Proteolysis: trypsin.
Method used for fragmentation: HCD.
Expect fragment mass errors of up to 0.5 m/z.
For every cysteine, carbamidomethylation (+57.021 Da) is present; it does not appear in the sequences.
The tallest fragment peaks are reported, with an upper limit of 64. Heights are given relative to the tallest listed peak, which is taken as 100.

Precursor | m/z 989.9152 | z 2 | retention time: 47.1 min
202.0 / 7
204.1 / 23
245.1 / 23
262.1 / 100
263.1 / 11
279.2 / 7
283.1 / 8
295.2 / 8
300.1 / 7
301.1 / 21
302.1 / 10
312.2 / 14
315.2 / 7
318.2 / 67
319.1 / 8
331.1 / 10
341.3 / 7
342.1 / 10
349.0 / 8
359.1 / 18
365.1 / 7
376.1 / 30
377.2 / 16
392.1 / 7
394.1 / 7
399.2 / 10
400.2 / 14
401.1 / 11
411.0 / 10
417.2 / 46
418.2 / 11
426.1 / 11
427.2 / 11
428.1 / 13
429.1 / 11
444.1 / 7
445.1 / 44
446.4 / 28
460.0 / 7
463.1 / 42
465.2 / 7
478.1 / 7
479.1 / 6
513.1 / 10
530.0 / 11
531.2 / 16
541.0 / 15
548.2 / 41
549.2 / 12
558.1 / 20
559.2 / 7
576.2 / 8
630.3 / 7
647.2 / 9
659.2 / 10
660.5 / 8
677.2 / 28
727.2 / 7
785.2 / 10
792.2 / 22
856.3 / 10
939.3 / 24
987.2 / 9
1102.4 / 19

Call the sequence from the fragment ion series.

Neutral precursor mass: 1977.816 Da, from m/z 989.9152 at charge 2+.

y ladder, starting at 19.018 for water plus a proton, read from the C-terminus:
y2 204.1: +185.1 = perhaps A + N, or G + K/Q (order unknown)
y3 318.2: +114.1 = N
y4 417.2: +99.0 = V
y5 548.2: +131.0 = M
y6 677.2: +129.0 = E
y7 792.2: +115.0 = D
y8 939.3: +147.1 = F
y9 1102.4: +163.1 = Y
Mass difference, last y ion to MH+: 876.4 = a stretch that the mass alone does not identify

b series, read from the N-terminus, starting from a proton (1.007):
b2 262.1: +261.1 = perhaps C(+57.02) + T, or F + N, or M(+15.99) + N (order unknown)
b3 376.1: +114.0 = N
b4 463.1: +87.0 = S
b5 576.2: +113.1 = L/I
b6 647.2: +71.0 = A

Across the two ladders, b 647.2 to the complement of y 1102.4: 230.2 = perhaps D + D, or E + T, or M + V (order unknown)

Result: [261.1]NSLA[230.2]YFDEMVN[185.1], incomplete where a mass is shown. L stands for leucine or isoleucine, which have the same mass.

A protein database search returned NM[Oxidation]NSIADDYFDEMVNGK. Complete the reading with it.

261.1 Da is NM[Oxidation], whose residues add up to 261.078.
230.2 Da is DD, whose residues add up to 230.054.
185.1 Da is GK, whose residues add up to 185.116.
Its calculated mass is 1977.808 Da, and the precursor gives 1977.816.

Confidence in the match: 0.99
Peak annotations: [(204.1, "y2+"), (245.1, "b2-NH3+"), (262.1, "b2+"), (300.1, "y3-H2O+"), (301.1, "y3-NH3+"), (318.2, "y3+"), (359.1, "b3-NH3+"), (376.1, "b3+"), (399.2, "y4-H2O+"), (400.2, "y4-NH3+"), (417.2, "y4+"), (418.2, "y4+ isotope"), (445.1, "b4-H2O+"), (463.1, "b4+"), (531.2, "y5-NH3+"), (548.2, "y5+"), (549.2, "y5+ isotope"), (558.1, "b5-H2O+"), (576.2, "b5+"), (630.3, "b6-NH3+"), (647.2, "b6+"), (677.2, "y6+"), (792.2, "y7+"), (939.3, "y8+"), (1102.4, "y9+")]